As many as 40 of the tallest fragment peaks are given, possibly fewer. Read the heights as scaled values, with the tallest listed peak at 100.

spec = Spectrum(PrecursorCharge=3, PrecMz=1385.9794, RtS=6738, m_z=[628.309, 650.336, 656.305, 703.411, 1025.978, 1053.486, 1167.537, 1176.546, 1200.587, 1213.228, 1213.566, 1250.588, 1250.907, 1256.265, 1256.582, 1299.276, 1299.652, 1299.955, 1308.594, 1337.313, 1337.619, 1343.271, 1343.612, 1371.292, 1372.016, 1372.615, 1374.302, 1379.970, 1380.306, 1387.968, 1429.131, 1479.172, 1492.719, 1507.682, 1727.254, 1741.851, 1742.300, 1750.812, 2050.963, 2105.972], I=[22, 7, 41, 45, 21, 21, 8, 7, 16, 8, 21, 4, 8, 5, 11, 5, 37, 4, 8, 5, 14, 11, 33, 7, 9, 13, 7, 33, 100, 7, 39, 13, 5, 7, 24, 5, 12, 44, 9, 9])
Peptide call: FLEEHPGGEEVLREQAGGDATENFEDVGHSTDARELSK
Confidence: 60%
Competing matches: something else (40%)
Measured neutral mass: 4154.916 Da
Ion assignments: 628.309 a5+; 650.336 y12++; 656.305 b5+; 703.411 y6+; 1025.978 b19++; 1053.486 y19++; 1167.537 b22-H2O++; 1176.546 b22++; 1200.587 y11+; 1299.652 y12+; 1337.619 b12+; 1379.970 precursor-H2O+++; 1380.306 precursor-NH3+++; 1429.131 b26++; 1507.682 y28-NH3++; 1727.254 b32++; 1742.300 y33-NH3++; 1750.812 b15+; 2050.963 b19+; 2105.972 y19+

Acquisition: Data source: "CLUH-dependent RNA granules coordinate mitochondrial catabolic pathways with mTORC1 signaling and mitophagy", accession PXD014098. Taxon: Mus musculus. Sample details: material: primary hepatocytes; genotype: liver-specific Cluh knockout. Protein digestion was performed with trypsin. Acquired on Q Exactive with HCD.